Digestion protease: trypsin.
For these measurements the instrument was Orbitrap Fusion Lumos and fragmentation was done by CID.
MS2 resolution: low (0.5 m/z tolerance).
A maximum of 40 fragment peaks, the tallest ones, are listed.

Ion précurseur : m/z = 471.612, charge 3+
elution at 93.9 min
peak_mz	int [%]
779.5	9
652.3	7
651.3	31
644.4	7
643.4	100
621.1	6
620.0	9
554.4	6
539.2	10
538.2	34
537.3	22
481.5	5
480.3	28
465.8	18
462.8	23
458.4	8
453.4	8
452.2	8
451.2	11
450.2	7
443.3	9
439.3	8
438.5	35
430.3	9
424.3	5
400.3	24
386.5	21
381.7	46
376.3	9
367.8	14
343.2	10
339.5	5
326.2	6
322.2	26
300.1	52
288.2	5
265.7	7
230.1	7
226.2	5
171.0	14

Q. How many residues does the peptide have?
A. The peptide has 10 residues.

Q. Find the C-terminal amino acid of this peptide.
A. R, that is, arginine.

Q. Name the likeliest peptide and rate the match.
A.
  (+229.16)-IHGPQLSYLR (secure, 99%)

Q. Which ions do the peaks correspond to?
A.
226.2 → y3^2
288.2 → y2
326.2 → y5^2
343.2 → b1
381.7 → b5^2
438.5 → b6^2 or y7^2
451.2 → y3
458.4 → y8-18^2
465.8 → prec-18^3
480.3 → b2
537.3 → b3
538.2 → y4
539.2 → y4 M+1
554.4 → b8-18^2
620.0 → b9^2
651.3 → y5
652.3 → y5 M+1
779.5 → y6

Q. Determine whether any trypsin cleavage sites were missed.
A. No missed cleavages.

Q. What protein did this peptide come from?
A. Keratocan (Kera, O35367), residues 316 to 325.

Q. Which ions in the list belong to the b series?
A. b1, b2, b3, b5 and b9.

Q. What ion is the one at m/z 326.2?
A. m/z 326.2 is identified as y5^2, representing the last 5 residues (LSYLR), charge 2+.